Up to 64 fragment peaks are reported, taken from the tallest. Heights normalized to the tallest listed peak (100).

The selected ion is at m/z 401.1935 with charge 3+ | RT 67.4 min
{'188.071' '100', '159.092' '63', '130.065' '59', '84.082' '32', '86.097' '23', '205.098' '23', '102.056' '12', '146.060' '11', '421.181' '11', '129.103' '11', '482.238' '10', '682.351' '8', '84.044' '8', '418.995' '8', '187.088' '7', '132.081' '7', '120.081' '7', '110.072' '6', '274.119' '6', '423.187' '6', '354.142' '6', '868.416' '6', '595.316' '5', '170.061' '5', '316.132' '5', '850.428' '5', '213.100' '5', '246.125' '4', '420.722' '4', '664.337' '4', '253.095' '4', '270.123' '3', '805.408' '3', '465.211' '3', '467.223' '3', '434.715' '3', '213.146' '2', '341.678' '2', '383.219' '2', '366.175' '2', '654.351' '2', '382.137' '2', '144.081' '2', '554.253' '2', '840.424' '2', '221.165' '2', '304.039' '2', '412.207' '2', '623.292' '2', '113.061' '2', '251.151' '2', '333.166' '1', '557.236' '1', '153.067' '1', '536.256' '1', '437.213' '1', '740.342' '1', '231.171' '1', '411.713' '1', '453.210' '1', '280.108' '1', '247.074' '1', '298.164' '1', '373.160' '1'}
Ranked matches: {"KTDHLSWEW": "confident, 99%"}
PTMs: none
Molecular formula: C56H76N14O16
Theoretical neutral mass: 1200.5564 Da
Backbone bonds with an ion: 5 of 8
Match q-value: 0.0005
Source protein: Rho GDP-dissociation inhibitor 1 (ARHGDIA, P52565)
Fragment matches:
mz,ion
84.044,immonium E-H2O
84.082,immonium K-NH3
86.097,immonium L/I
102.056,immonium E
110.072,immonium H
159.092,immonium W
187.088,y1-H2O
205.098,y1
298.164,b5 2+
316.132,y2-H2O
333.166,b6-NH3 2+
341.678,b6 2+
354.142,int TDH
366.175,int DHL
434.715,b7 2+
453.210,int DHLS
465.211,b4-NH3
467.223,int TDHL
482.238,b4
595.316,b5
654.351,a6
664.337,b6-H2O
682.351,b6
850.428,b7-H2O
868.416,b7

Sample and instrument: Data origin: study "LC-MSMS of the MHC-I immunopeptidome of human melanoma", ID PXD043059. Biological source: Homo sapiens. Sample details: extract: MHC class I immunoprecipitated peptides. Enzyme: none (no digestion step). Recorded on orbitrap.